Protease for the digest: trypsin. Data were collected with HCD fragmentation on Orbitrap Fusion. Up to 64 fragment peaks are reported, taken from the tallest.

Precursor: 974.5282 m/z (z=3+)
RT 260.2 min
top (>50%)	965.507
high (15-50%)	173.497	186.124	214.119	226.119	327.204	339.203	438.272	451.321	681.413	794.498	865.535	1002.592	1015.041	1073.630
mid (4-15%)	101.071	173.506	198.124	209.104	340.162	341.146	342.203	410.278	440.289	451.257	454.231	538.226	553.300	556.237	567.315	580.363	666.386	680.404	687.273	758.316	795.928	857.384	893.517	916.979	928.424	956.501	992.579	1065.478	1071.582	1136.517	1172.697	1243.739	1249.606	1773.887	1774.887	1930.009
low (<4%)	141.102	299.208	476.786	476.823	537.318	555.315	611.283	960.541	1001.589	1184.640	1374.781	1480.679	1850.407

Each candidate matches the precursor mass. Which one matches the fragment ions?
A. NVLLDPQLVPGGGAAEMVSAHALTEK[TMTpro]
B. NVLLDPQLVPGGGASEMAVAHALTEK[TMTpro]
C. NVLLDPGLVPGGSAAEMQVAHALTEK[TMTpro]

Choose B, NVLLDPQLVPGGGASEMAVAHALTEK[TMTpro]. Totals of matched b and y ions: 20 for A, 23 for B and 13 for C.

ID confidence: 99%
Fragment ions: 101.07 (Q immonium) | 186.12 (a2) | 198.12 (int(PQ-CO)) | 209.10 (int(AH)) | 214.12 (b2) | 226.12 (int(PQ)) | 299.21 (a3) | 327.20 (b3) | 339.20 (int(PQL)) | 340.16 (int(PGGGA)) | 341.15 (int(DPQ)) | 342.20 (int(LLD)) | 438.27 (int(PQLV)) | 440.29 (b4) | 451.32 (y1) | 454.23 (int(LDPQ)) | 537.32 (y7++) | 555.32 (b5) | 580.36 (y2) | 681.41 (y3) | 794.50 (y4) | 795.93 (y12++) | 865.54 (y5) | 893.52 (b8) | 916.98 (y16++) | 956.50 (y17-H2O++) | 965.51 (y17++) | 992.58 (b9) | 1002.59 (y6) | 1015.04 (y18++) | 1071.58 (y19++) | 1073.63 (y7) | 1172.70 (y8) | 1243.74 (y9) | 1374.78 (y10) | 1930.01 (y17)